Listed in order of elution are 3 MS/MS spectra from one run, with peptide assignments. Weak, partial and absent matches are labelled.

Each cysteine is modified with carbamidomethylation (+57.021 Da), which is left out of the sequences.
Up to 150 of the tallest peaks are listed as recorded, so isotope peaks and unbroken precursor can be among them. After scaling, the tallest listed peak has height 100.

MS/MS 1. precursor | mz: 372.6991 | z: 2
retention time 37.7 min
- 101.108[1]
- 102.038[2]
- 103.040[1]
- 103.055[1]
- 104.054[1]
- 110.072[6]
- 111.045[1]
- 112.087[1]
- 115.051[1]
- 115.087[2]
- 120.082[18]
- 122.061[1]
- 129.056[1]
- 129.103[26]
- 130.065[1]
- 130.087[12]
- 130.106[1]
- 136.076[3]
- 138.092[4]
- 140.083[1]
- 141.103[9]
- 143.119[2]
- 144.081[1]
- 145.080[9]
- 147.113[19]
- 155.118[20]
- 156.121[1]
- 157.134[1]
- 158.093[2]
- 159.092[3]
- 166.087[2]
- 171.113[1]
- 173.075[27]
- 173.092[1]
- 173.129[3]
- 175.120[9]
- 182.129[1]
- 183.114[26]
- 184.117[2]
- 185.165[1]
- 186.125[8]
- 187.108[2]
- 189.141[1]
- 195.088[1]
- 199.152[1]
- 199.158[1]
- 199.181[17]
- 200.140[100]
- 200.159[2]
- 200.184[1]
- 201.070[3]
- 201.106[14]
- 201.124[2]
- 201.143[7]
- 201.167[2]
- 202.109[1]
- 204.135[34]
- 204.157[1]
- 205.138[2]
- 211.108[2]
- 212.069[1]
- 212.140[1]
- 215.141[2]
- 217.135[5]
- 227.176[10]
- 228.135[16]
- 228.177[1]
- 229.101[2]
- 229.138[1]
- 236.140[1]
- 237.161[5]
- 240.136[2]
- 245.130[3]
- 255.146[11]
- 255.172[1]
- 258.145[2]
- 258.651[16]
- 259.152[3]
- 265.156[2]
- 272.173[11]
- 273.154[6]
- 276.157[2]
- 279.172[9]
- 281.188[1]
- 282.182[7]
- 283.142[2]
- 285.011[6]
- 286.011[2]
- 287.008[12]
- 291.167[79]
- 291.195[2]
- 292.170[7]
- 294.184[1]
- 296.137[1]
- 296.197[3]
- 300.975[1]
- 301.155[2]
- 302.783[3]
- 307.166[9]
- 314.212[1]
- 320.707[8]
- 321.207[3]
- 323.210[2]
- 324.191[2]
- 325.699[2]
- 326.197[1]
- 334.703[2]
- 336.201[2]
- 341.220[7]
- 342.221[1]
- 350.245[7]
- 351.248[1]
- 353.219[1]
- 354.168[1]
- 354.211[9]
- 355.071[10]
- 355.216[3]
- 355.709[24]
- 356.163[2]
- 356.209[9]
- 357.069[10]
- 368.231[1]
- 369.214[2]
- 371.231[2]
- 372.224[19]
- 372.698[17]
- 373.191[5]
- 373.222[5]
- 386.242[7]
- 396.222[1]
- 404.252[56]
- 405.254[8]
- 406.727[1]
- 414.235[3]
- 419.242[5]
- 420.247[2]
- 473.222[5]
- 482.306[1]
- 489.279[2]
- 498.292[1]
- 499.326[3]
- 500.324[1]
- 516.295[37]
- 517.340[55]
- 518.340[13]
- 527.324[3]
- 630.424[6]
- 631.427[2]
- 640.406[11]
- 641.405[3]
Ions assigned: nothing assigned
Peptide candidates: not identified

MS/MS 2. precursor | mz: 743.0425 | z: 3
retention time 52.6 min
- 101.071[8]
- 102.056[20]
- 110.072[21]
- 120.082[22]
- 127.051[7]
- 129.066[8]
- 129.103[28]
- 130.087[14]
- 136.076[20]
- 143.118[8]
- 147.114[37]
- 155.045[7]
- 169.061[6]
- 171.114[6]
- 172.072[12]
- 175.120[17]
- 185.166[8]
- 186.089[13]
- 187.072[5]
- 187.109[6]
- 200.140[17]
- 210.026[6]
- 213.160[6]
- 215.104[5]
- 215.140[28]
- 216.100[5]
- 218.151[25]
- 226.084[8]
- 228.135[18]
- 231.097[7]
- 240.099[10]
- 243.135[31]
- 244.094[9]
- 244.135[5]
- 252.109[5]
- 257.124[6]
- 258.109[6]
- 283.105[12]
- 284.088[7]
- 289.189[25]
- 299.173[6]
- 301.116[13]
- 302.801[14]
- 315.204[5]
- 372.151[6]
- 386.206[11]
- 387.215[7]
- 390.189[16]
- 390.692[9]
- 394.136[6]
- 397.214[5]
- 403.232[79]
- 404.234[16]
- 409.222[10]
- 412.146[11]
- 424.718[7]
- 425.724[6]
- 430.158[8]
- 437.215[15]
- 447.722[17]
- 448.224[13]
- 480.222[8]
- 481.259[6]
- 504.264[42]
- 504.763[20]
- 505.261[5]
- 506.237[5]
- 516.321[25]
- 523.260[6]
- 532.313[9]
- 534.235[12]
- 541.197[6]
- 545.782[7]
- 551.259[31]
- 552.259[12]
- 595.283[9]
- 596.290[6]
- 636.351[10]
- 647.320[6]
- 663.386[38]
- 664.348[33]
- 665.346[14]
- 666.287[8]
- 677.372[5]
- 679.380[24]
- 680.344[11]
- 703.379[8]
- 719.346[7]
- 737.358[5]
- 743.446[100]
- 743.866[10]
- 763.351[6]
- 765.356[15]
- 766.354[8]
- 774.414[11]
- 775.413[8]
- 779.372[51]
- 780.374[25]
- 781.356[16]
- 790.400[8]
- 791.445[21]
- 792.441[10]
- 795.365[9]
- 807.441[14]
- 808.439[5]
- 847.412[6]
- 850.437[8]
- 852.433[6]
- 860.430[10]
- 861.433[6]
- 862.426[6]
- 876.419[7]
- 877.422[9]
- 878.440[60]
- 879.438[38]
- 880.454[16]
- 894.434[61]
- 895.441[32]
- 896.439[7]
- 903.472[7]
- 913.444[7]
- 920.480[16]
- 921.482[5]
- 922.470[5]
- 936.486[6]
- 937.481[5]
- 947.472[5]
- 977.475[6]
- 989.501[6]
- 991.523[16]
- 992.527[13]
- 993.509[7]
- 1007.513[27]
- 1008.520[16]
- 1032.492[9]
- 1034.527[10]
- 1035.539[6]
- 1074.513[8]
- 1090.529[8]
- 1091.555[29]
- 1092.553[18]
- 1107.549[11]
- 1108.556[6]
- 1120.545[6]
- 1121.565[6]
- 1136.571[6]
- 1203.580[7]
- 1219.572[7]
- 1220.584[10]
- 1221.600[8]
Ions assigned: nothing assigned
Peptide candidates: no confident match

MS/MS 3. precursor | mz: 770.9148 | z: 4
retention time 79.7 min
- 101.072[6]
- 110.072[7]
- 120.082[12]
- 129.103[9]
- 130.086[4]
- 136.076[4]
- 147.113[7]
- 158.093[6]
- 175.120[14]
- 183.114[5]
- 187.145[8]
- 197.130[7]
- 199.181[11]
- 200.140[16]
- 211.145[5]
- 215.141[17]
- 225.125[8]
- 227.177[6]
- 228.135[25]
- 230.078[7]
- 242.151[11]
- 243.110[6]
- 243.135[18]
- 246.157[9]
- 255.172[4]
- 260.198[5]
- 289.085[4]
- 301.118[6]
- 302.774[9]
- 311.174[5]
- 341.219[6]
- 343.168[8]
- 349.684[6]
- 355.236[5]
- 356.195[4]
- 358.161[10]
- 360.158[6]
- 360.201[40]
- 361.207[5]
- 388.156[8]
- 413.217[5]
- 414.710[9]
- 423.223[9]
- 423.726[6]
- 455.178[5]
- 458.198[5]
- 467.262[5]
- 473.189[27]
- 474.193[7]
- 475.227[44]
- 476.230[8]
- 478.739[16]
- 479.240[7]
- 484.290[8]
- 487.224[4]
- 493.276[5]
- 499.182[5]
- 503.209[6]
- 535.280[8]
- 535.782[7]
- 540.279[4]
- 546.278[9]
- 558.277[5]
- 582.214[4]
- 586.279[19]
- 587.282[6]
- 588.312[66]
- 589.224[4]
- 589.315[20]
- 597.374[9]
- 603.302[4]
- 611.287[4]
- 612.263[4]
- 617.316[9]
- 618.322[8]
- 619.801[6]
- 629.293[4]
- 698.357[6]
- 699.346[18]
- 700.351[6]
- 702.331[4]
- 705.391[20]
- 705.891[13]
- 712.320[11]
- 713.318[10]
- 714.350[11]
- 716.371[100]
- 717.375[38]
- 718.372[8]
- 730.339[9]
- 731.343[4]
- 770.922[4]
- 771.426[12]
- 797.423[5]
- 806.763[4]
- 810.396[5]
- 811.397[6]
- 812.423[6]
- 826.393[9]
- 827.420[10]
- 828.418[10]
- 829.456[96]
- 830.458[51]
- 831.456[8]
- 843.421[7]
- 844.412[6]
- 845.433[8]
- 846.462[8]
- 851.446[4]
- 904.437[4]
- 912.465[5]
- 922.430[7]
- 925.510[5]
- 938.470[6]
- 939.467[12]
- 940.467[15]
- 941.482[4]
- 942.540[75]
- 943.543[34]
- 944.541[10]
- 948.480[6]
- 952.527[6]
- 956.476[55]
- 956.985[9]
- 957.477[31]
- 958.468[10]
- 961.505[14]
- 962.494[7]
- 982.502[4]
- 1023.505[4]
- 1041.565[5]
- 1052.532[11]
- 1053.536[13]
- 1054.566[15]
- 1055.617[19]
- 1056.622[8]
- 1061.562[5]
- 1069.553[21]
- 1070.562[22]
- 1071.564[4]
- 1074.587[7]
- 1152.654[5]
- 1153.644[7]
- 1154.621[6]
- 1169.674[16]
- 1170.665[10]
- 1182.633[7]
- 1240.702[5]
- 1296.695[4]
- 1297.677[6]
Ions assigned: nothing assigned
Peptide candidates: no confident match

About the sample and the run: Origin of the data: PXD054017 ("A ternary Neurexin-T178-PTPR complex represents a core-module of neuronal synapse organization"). The study's record names Mus musculus and Rattus norvegicus. Peptides were generated by digestion with trypsin. Fragmentation mode: HCD.